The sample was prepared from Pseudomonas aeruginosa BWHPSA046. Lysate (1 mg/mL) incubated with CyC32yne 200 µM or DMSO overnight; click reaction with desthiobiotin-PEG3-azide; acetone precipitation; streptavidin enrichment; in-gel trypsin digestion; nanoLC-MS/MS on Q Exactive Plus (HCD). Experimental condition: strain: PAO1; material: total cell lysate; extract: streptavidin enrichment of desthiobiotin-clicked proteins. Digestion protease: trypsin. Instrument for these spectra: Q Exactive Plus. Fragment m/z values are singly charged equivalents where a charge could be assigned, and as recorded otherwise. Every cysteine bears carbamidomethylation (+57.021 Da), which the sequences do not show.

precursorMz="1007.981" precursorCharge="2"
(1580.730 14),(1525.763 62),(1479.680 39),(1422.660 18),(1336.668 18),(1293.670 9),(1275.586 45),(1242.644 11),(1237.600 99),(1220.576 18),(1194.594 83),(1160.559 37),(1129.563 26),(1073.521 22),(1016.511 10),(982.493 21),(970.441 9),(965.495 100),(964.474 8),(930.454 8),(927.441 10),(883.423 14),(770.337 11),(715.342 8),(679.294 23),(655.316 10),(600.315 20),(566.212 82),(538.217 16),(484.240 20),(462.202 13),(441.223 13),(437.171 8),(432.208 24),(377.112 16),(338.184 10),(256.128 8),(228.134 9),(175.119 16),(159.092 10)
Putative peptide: DM[+15.9949]GGLPDALFVIDVDHER (confident, 99%)
PTMs: oxidation on M2 | Molecular formula: C87H135N23O30S | Monoisotopic mass: 2013.9466 Da | Matched intensity: 21% | Backbone bonds with an ion: 10 of 17 | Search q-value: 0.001 | Protein: Small ribosomal subunit protein uS2 (rpsB, O82850) | Protein positions: 153-170 | Organism: Pseudomonas aeruginosa
Marked peaks:
175.119	y_1
441.223	y_3
655.316	y_5
770.337	y_6
883.423	y_7
982.493	y_8
1129.563	y_9
1242.644	y_10
1525.763	y_13
377.112	b_4
964.474	y_8-H2O
228.134	int. GGL